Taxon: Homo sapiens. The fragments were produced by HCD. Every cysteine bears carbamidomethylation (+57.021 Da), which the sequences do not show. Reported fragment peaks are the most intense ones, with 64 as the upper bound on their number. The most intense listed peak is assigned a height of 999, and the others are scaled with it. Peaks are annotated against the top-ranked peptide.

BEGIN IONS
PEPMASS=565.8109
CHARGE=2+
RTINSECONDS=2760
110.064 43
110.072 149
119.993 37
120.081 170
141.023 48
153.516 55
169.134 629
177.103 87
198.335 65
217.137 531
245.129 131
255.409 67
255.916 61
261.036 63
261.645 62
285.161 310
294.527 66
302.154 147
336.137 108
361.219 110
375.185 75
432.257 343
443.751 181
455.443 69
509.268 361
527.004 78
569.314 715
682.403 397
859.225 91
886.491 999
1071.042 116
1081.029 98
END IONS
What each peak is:
mz,ion
361.219,y3+ +VSR
432.257,y4+ +A
569.314,y5+ +H
285.161,y5++
682.403,y6+ +L
886.491,y8+ +GF
443.751,y8++
509.268,y9++ +M
245.129,b2+ +LM
302.154,b3+ +G
217.137,a2+
336.137,int(MGF)
110.072,immonium H
120.081,immonium F
Top candidate: LMGFLHAVSR, 99%
Mods: none; Molecular formula: C51H83N15O12S; Precursor error: +0.5 ppm; Explained intensity: 72%; Bonds covered: 7 of 9; From protein: Rho GTPase-activating protein 8 (ARHGAP8, P85298); Protein positions: 352-361; Species: Homo sapiens; Order not fixed by the main ion series: V8-R10